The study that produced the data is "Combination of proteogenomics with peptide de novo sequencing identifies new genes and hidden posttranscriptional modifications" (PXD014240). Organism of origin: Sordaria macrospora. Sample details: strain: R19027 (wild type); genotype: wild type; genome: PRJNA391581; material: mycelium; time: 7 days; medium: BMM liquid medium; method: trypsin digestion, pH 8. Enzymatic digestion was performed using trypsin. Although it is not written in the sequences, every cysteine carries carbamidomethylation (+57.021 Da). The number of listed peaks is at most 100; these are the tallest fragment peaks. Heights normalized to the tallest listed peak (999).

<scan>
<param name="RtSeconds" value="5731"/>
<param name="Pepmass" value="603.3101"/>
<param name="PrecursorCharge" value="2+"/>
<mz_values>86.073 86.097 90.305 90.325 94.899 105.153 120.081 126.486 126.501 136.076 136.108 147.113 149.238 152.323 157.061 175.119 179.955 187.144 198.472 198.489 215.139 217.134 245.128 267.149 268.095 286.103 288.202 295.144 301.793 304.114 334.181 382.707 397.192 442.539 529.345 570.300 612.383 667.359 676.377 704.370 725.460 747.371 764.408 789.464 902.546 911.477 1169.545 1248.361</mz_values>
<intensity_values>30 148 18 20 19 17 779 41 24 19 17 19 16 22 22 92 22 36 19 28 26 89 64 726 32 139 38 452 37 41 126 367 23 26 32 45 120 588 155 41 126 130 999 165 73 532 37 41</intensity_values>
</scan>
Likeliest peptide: FFFPPFFTR
Estimated confidence: very strong
Modified residues: none; Elemental formula: C65H80N12O11; Calculated mass: 1204.6070 Da; Explained intensity: 73%; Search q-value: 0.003; Species: Sordaria macrospora; Measured neutral mass: 1204.606 Da; Specificity: one end was not made by the enzyme
Ions assigned:
- 175.12: y1
- 570.30: y4
- 667.36: y5
- 334.18: y5^2+
- 764.41: y6
- 382.71: y6^2+
- 911.48: y7
- 295.14: b2
- 267.15: a2
- 217.13: int. FP-CO
- 245.13: int. FP
- 120.08: immonium F